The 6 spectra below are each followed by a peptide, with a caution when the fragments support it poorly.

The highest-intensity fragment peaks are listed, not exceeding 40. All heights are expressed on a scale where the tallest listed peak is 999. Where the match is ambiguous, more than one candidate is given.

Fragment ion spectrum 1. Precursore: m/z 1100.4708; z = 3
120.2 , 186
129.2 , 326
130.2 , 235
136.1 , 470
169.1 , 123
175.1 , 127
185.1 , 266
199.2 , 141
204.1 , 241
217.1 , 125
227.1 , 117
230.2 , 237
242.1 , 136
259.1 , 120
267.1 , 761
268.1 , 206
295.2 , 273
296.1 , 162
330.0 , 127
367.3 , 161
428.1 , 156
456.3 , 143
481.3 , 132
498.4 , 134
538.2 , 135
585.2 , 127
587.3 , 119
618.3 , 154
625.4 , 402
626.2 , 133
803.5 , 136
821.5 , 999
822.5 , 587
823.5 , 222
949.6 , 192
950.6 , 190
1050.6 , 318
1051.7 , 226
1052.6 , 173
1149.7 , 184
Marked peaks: none made
Candidates, best first: no confident match

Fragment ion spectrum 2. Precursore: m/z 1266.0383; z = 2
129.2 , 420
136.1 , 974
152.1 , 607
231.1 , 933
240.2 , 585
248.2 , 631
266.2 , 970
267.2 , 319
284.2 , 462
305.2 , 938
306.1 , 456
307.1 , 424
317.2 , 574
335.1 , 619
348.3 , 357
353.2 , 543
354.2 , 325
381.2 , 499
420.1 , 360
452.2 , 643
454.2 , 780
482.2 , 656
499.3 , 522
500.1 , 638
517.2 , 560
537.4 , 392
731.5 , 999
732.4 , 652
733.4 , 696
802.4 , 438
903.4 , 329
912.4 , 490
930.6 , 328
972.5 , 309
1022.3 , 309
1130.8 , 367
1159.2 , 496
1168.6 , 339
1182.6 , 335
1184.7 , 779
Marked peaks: none made
Candidates, best first: unidentified

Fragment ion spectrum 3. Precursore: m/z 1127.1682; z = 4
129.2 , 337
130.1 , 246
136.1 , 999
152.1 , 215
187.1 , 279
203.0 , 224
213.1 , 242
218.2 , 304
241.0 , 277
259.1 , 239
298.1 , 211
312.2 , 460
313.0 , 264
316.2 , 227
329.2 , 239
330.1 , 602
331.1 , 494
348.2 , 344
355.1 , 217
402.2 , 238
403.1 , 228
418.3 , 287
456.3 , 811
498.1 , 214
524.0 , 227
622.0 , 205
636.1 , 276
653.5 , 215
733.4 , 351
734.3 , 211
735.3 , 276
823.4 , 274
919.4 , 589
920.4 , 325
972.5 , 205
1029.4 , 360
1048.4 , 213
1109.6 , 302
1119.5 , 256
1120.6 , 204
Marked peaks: none made
Candidates, best first: no peptide assigned

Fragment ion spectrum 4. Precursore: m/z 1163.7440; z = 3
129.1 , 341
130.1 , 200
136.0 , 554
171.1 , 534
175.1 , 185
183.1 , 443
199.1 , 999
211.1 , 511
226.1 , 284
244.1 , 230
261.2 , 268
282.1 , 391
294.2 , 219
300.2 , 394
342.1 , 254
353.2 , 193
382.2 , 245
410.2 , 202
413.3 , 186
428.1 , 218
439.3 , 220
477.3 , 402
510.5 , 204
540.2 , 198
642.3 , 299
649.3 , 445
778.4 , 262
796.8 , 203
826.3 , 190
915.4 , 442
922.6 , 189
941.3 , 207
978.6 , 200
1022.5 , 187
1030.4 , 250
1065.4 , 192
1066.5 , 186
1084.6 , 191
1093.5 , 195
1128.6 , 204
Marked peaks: none made
Candidates, best first: none found

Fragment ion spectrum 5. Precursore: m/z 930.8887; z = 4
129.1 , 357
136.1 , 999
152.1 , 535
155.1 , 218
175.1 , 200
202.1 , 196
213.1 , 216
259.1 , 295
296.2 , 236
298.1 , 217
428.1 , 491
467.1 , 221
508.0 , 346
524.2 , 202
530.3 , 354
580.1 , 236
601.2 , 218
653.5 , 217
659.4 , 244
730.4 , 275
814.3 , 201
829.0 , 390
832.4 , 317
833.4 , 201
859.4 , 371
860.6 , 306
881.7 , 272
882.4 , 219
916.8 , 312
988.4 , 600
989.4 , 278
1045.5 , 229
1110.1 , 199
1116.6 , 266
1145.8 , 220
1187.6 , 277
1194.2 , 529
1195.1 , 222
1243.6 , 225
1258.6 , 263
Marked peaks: none made
Candidates, best first: unidentified

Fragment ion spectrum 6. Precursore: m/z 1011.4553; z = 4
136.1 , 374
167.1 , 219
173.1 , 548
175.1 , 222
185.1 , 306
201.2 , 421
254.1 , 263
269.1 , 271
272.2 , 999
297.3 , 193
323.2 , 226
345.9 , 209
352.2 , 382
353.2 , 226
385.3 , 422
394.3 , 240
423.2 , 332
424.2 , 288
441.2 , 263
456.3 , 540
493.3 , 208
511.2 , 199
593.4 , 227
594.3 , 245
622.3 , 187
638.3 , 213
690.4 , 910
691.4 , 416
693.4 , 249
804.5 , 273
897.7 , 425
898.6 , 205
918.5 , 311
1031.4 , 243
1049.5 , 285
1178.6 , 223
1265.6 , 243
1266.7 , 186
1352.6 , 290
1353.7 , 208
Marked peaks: none made
Candidates, best first: no reliable match

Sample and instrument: The sample was obtained from Mus musculus. Instrument used: Orbitrap Fusion Lumos. The fragment scans are low resolution (about ±0.5 m/z).